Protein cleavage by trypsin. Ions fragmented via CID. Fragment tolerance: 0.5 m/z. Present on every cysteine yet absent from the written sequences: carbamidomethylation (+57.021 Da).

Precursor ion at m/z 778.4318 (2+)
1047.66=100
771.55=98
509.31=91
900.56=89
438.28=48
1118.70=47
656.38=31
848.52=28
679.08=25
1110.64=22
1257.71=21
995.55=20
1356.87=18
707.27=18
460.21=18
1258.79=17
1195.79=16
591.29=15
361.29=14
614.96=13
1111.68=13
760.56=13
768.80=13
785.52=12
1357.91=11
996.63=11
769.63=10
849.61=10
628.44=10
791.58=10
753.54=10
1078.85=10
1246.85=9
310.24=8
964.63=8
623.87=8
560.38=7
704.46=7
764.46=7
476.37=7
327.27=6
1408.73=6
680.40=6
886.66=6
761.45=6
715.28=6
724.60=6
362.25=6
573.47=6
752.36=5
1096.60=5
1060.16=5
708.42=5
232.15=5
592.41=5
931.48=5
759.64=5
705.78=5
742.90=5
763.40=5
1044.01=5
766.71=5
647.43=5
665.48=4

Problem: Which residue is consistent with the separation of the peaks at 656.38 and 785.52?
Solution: The separation is 129.14, consistent with glutamate (E) at residue mass 129.04.

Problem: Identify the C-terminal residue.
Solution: R (arginine).

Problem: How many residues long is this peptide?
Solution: 14 residues.

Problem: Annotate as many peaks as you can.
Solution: y9 (1047.66); y7 (771.55); b5 (509.31); y8 (900.56); b4 (438.28); y10 (1118.70); b6 (656.38); y4 (460.21); b11 (1195.79); y3 (361.29); y11-H2O++ (614.96); b7 (785.52); a6 (628.44); y7-H2O (753.54); y11 (1246.85); b3 (310.24); y11++ (623.87); y12++ (680.40); y5 (573.47); b10 (1096.60); y2 (232.15)

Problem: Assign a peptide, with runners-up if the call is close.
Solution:
* [+26.0157]-LGIQAFEPTLVEGR | 90%

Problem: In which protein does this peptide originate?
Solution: DNA-directed RNA polymerase subunit beta' (rpoC, P37871), residues 421 to 434.